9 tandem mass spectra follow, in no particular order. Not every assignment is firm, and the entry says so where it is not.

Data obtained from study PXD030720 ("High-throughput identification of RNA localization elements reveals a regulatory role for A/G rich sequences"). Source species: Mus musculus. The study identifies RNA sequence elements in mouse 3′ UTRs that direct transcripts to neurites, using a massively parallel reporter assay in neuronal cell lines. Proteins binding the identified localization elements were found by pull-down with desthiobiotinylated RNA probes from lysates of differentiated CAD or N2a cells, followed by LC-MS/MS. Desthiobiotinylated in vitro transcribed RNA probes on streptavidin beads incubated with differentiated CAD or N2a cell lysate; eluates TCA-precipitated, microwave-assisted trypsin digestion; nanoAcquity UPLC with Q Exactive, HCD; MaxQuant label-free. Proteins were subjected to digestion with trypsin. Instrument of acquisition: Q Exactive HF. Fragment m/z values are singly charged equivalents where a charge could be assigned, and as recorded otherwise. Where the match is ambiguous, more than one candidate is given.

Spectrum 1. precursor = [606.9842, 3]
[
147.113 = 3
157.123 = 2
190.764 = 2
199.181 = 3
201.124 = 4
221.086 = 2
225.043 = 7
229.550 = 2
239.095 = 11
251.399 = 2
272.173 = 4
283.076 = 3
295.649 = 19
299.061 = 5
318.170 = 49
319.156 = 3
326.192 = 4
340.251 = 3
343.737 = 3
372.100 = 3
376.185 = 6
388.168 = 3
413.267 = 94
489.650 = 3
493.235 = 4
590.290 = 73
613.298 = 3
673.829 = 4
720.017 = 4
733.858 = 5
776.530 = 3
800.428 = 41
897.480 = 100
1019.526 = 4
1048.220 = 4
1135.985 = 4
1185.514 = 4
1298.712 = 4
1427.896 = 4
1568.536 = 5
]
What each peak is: 493.235: y5+, 590.290: y6+ +P, 295.649: y6++, 800.428: y8+ +PL, 897.480: y9+ +P, 376.185: b3+ +FDL, 1019.526: b9+
Sequence: FDLLATNFPPLPGSSSR [fairly confident, 90%]
Chemical formula: C83H127N21O25; Matched intensity: 49%; Bonds covered: 5 of 16; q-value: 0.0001; From protein: La-related protein 4 (Larp4, Q8BWW4)

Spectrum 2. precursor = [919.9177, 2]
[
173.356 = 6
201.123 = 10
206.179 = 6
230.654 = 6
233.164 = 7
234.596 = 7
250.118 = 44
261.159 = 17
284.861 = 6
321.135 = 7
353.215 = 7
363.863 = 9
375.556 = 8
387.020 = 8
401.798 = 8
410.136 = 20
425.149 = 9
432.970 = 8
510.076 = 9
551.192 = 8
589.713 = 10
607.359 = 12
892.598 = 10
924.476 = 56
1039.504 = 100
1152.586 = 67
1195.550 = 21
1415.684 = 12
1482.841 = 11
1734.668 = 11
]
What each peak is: 607.359: y5+, 924.476: y8+ +SET, 1039.504: y9+ +D, 1152.586: y10+ +L, 425.149: b3+ +NYM[+15.9949], 250.118: a2+, 233.164: internal FL-CO, 261.159: internal FL, 410.136: internal M[+15.9949]DF
Sequence: NYM[+15.9949]DFLDSETATFIR [fairly confident, 90%]
Chemical formula: C81H119N19O28S; Matched intensity: 64%; Bonds covered: 5 of 14; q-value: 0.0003; From protein: Elongator complex protein 1 (Elp1, Q7TT37)

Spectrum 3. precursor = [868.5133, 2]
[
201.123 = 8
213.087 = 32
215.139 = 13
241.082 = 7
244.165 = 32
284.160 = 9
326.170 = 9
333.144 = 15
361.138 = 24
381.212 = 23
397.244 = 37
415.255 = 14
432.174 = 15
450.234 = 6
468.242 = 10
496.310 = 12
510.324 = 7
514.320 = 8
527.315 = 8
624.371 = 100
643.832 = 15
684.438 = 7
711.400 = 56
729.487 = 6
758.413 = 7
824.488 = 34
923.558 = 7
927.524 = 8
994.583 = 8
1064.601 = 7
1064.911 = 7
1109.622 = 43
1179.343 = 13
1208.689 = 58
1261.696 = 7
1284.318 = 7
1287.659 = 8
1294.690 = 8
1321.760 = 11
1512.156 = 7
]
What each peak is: 244.165: y2+ +PK, 527.315: y5+ +PSV, 624.371: y6+ +P, 711.400: y7+ +S, 824.488: y8+ +I, 923.558: y9+ +V, 994.583: y10+ +A, 1109.622: y11+ +D, 1208.689: y12+ +V, 1321.760: y13+ +I, 201.123: b2+ +IS, 415.255: b4+ +LT, 397.244: b4-H2O+, 510.324: b5-H2O+, 215.139: internal LT, 284.160: internal PSV, 381.212: internal PPSV
Sequence: ISLTIVDAVISPPSVPK [confident, 99%]
Chemical formula: C80H138N18O24; Matched intensity: 66%; Bonds covered: 11 of 16; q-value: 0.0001; From protein: DNA-directed RNA polymerase I subunit RPA2 (Polr1b, P70700)

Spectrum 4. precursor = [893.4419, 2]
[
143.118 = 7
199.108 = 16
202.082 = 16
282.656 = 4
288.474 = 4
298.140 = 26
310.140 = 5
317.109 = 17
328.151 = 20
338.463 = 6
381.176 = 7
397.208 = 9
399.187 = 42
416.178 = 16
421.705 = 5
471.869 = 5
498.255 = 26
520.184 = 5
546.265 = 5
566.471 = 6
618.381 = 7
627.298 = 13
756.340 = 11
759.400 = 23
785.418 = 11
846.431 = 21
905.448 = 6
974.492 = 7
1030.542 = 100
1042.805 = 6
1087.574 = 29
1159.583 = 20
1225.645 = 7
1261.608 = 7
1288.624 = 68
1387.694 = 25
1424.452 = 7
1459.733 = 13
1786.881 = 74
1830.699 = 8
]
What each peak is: 618.381: y6+, 1030.542: y10+, 1159.583: y11+ +E, 1288.624: y12+ +E, 1387.694: y13+ +V, 199.108: b2+ +TP, 328.151: b3+ +E, 399.187: b4+ +A, 498.255: b5+ +V, 627.298: b6+ +E, 756.340: b7+ +E, 310.140: b3-H2O+, 381.176: b4-H2O+, 298.140: internal PEA, 397.208: internal PEAV
Sequence: TPEAVEEPAEDTSGIIK [fairly confident, 90%]
Chemical formula: C76H124N18O31; Matched intensity: 56%; Bonds covered: 7 of 16; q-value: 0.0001; From protein: tRNA-dihydrouridine(20) synthase [NAD(P)+]-like (Dus2, Q9D7B1)

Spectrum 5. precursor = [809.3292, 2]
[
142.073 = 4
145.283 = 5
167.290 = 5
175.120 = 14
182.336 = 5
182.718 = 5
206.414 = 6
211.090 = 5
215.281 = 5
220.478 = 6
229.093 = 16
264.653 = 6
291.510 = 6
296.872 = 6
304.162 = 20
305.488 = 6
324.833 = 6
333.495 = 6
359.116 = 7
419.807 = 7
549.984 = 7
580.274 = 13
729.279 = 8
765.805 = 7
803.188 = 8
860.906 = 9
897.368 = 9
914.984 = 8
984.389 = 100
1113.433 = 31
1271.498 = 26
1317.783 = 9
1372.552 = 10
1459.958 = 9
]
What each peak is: 175.120: y1+ +R, 304.162: y2+ +E, 580.274: y4+ +FE, 897.368: y7+ +SDD, 984.389: y8+ +S, 1113.433: y9+ +E, 1271.498: y11+ +GT, 1372.552: y12+ +T
Sequence: ASSTGTESSDDFEER [confident, 99%]
Chemical formula: C63H96N18O32; Matched intensity: 56%; Bonds covered: 8 of 14; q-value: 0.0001; From protein: GEM-interacting protein (Gmip, Q6PGG2)

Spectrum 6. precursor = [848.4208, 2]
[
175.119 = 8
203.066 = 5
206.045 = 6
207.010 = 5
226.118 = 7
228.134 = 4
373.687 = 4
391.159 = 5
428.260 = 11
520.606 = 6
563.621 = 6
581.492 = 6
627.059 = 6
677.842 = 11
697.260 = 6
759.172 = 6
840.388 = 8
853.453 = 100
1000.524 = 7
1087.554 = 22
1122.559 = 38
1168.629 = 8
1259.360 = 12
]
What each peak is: 175.119: y1+ +R, 428.260: y4+ +PGV, 853.453: y8+, 1000.524: y9+ +F, 1087.554: y10+ +S, 226.118: internal QP
Sequence: SLSYSASFPEAQPGVR [fairly confident, 90%]
Chemical formula: C75H114N20O25; Matched intensity: 52%; Bonds covered: 5 of 15; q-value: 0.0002; From protein: Microtubule-associated serine/threonine-protein kinase 4 (Mast4, Q811L6)

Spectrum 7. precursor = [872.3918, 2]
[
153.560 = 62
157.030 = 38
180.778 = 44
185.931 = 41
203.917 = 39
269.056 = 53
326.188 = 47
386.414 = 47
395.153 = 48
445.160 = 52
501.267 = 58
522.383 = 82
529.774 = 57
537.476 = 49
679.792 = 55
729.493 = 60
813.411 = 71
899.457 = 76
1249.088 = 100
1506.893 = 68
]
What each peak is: 501.267: y5+, 813.411: y9+
Sequence: ADGDNAGTAGTPGGTPAADK [tentative, 60%]; or something else [tentative, 40%]

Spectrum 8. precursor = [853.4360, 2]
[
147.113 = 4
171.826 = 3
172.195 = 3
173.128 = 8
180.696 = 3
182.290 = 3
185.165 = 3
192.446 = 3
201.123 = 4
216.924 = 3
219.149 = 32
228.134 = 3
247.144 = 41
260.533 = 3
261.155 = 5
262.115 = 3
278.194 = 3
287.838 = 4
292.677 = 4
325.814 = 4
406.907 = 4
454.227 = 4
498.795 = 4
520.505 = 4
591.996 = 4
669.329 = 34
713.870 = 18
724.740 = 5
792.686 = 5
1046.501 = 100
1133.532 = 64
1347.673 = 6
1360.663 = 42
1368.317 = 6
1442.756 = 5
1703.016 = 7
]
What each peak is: 147.113: y1+ +K, 1046.501: y9+, 1133.532: y10+ +S, 1360.663: y13+ +GGL, 247.144: b2+ +VF, 219.149: a2+, 173.128: internal LS-CO, 201.123: internal LS, 228.134: internal GGL
Sequence: VFVGGLSPDTSEEQIK [fairly confident, 90%]
Chemical formula: C75H120N18O27; Matched intensity: 66%; Bonds covered: 5 of 15; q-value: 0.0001; From protein: Heterogeneous nuclear ribonucleoprotein D-like (Hnrnpdl, Q9Z130)

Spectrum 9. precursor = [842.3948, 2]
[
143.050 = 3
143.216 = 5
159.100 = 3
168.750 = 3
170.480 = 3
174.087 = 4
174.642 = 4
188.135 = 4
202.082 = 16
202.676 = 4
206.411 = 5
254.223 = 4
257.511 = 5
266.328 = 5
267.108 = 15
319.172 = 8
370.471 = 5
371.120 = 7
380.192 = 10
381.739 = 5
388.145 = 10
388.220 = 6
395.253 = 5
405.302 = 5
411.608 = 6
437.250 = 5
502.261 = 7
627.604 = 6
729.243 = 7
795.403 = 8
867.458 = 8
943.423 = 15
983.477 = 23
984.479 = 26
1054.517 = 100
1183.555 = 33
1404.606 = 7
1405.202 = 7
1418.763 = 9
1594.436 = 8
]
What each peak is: 319.172: y3+ +SGR, 795.403: y7+, 983.477: y9+ +TS, 1054.517: y10+ +A, 1183.555: y11+ +E, 202.082: b2+ +NS, 388.145: b4+ +GE, 371.120: b4-NH3+, 174.087: a2+, 984.479: y9+ isotope
Sequence: NSGELEATSSFLESGR [fairly confident, 90%]
Chemical formula: C69H110N20O29; Matched intensity: 56%; Bonds covered: 7 of 15; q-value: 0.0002; From protein: Telomeric repeat-binding factor 2-interacting protein 1 (Terf2ip, Q91VL8)